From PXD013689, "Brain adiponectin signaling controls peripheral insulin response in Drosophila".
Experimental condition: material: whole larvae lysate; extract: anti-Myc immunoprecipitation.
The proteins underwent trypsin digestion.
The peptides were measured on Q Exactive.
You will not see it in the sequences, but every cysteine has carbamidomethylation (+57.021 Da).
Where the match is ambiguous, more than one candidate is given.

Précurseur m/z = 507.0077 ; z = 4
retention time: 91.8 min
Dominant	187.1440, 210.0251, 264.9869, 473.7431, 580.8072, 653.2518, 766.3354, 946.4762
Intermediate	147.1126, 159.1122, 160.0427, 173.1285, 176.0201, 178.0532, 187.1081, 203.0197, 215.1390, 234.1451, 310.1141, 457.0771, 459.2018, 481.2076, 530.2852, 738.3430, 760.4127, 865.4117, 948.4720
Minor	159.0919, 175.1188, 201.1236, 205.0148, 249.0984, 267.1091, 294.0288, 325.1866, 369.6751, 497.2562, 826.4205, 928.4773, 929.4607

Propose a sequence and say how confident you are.
DVEHGDIVTIGECRPLSK (99%)

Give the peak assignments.
147.11 → y1 +K
234.15 → y2 +S
760.41 → y6
946.48 → y8 +GE
473.74 → y8++
530.29 → y9++ +I
580.81 → y10++ +T
481.21 → b4
653.25 → b6 +GD
766.34 → b7 +I
865.41 → b8 +V
187.11 → a2
738.34 → a7
173.13 → int. VT-CO
187.14 → int. TI-CO
201.12 → int. VT
215.14 → int. TI
249.10 → int. EH-H2O
267.11 → int. EH
310.11 → int. HGD

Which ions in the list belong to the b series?
b4, b6, b7 and b8.

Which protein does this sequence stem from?
Small ribosomal subunit protein uS17 (RpS11, Q0E9B6), residues 116 to 133; the same sequence is also encoded elsewhere (other genes: 1).

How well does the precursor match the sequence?
The m/z should be 507.0072 in theory, so the error is +1.0 ppm.